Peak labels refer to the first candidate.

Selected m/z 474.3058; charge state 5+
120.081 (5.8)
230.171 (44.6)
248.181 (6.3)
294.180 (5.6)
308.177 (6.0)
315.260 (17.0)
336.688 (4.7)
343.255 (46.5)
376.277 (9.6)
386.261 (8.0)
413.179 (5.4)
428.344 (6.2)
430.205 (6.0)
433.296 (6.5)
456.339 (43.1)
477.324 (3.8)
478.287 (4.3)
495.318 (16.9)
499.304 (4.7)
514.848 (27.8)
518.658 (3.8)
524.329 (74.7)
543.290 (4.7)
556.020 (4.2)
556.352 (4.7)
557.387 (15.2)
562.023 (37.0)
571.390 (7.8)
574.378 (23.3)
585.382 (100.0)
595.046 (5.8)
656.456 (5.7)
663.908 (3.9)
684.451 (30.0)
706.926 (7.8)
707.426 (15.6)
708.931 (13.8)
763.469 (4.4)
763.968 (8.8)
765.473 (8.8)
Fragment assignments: 376.28 = y1, 477.32 = y2, 574.38 = y3, 514.85 = y5(2+), 571.39 = y6(2+), 433.30 = y7(3+), 495.32 = y9(3+), 524.33 = y10(3+), 562.02 = y11(3+), 595.05 = y12(3+), 343.26 = b1, 456.34 = b2, 585.38 = b3, 684.45 = b4, 315.26 = a1, 428.34 = a2, 557.39 = a3, 656.46 = a4, 430.21 = SGER internal, 230.17 = tag ion
Best hit: [TMT6plex]-LLEVLSGERLPK[TMT6plex]PTK[TMT6plex], 99%
Chemical formula: C100[13C]12H194N23[15N]3O28 | Monoisotopic mass: 2366.4870 Da | Explained intensity: 80% | Cleavages seen: 12 of 14 | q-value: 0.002 | Protein match: Spectrin beta chain, non-erythrocytic 1 (Sptbn1, Q62261) | Position in protein: 91-105 | Taxon: Mus musculus

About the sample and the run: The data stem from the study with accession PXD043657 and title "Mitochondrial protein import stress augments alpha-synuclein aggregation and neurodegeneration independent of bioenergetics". The specimen is from Mus musculus. Sample details: material: spinal cord, Triton X-100 insoluble fraction; extract: 0.5% Triton X-100 insoluble fraction. The protease used was trypsin. Instrument = Orbitrap Fusion Lumos.